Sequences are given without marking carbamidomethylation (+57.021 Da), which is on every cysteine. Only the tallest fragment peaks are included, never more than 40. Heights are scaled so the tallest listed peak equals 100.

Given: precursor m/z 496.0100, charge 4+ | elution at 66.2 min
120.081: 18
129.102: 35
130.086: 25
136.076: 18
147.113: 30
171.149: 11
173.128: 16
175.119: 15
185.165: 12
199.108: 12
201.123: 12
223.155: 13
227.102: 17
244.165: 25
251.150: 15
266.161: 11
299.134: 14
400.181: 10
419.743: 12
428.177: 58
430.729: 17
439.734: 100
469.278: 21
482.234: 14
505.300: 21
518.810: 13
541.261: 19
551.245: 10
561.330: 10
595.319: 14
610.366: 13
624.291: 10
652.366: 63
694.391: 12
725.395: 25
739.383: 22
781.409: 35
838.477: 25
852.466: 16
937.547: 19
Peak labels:
m/z 147.113: y1
m/z 244.165: y2
m/z 610.366: y5
m/z 725.395: y6
m/z 838.477: y7
m/z 419.743: y7²⁺
m/z 937.547: y8
m/z 469.278: y8²⁺
m/z 518.810: y9²⁺
m/z 299.134: b3
m/z 428.177: b4
m/z 541.261: b5
m/z 129.102: y1-H2O
m/z 130.086: y1-NH3
m/z 400.181: a4
m/z 482.234: internal DTHK
Suggested sequence: PSNELTN(+0.98)STVVIDTHKPK - 95%
Modified residues: deamidation on N7 | Calculated mass: 1980.0164 Da | Mass error: -2.8 ppm | Backbone bonds with an ion: 10 of 17 | Species: Homo sapiens | Measured neutral mass: 1980.011 Da | Stretches of unproven order: P1-N3, T6-T9, T14-K16

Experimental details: The specimen is from Homo sapiens. Sample conditions: run type: fraction series; strain: HEK293; material: cells; dose: 250 µg peptide; fraction: 06. Proteins were proteolysed with trypsin. Fragmentation used: HCD.